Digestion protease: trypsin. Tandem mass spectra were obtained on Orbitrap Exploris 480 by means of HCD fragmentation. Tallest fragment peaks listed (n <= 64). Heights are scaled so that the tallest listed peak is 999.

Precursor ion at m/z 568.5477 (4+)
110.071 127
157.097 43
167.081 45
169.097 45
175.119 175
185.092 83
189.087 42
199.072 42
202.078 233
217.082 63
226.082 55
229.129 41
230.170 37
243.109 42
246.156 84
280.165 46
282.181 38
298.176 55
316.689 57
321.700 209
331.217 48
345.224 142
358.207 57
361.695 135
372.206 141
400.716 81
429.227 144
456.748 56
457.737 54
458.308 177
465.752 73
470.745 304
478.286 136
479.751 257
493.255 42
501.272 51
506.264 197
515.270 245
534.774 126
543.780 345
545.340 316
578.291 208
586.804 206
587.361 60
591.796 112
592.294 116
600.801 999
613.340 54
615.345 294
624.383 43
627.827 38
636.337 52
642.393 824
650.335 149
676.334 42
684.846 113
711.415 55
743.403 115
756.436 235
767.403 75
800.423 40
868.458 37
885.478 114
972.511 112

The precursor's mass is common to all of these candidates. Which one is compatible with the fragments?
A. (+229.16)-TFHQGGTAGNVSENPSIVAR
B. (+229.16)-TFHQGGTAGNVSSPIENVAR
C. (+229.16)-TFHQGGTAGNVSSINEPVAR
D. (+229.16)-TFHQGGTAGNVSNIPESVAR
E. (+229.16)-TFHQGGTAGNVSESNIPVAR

Chosen: A ((+229.16)-TFHQGGTAGNVSENPSIVAR). Match counts for b and y ions: 23 for A, 18 for B, 18 for C, 18 for D and 19 for E.

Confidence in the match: high, 99%
Matched peaks: 600.801 is b10²⁺ | 642.393 is y6 | 543.780 is b9²⁺ | 545.340 is y5 | 470.745 is b7-H2O²⁺ | 615.345 is b3 | 479.751 is b7²⁺ | 515.270 is b8²⁺ | 756.436 is y7 | 321.700 is y6²⁺ | 506.264 is b8-H2O²⁺ | 458.308 is y4 | 175.119 is y1 | 650.335 is b11²⁺ | 429.227 is b6²⁺ | 345.224 is y3 | 372.206 is b4²⁺ | 478.286 is b2 | 110.071 is imm(H) | 534.774 is b9-H2O²⁺ | 592.294 is b10-NH3²⁺ | 743.403 is b4 | 885.478 is y8 | 684.846 is b12-H2O²⁺ | 591.796 is b10-H2O²⁺ | 972.511 is y9 | 246.156 is y2 | 185.092 is internal PS | 400.716 is b5²⁺ | 217.082 is internal SE | 298.176 is internal PSI | 331.217 is b1 | 280.165 is internal PSI-H2O | 167.081 is internal PS-H2O | 624.383 is y6-H2O | 157.097 is internal PS-CO | 243.109 is internal QGG | 189.087 is internal SE-CO | 199.072 is internal SE-H2O | 229.129 is y2-NH3 | 800.423 is b5 | 230.170 is intact tag | 868.458 is y8-NH3